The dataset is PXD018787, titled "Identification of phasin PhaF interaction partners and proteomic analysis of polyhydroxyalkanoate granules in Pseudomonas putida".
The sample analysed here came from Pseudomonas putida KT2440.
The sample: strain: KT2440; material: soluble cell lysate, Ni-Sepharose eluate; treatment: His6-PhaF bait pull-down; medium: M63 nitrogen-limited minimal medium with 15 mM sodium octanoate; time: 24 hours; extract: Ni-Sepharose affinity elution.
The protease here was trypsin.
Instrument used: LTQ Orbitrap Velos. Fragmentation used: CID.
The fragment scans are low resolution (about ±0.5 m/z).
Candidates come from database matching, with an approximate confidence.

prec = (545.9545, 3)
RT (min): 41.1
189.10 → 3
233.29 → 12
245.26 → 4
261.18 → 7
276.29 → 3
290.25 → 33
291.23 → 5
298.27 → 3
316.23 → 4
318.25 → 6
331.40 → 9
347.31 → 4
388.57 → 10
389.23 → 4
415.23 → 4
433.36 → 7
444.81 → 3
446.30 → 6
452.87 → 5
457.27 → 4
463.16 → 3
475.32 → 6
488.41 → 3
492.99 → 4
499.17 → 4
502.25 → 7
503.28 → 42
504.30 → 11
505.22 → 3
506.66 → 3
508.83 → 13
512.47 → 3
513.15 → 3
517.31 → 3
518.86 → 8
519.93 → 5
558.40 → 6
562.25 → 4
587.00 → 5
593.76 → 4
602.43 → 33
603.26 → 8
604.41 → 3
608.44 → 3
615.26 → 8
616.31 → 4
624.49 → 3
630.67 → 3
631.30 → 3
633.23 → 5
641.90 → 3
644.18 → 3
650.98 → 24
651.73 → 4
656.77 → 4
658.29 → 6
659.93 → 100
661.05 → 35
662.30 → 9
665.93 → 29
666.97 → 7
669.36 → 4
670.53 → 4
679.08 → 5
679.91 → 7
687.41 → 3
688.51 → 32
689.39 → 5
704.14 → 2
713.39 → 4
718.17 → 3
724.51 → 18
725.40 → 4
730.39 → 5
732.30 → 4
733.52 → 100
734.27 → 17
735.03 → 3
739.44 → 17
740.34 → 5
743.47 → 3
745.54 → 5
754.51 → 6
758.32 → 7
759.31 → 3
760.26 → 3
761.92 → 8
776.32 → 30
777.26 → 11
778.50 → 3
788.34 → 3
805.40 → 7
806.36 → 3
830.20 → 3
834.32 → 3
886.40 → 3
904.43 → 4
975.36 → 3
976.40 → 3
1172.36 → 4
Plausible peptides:
* (+57.02)-LFDSLVKDGEKAEK [65%]
* other [35%]
Observed mass: 1634.842 Da
Fragment matches: y2 at 276.29; a2 at 290.25; b2 at 318.25; y6^2 at 331.40; y3 at 347.31; y7^2 at 388.57; b3 at 433.36; y4 at 475.32; y11^2 at 602.43; b5 at 633.23; y12-H2O^2 at 650.98; y12^2 at 659.93; y13-H2O^2 at 724.51; b6 at 732.30; y13^2 at 733.52; y7 at 776.32; y7 iso1 at 777.26; y8 at 904.43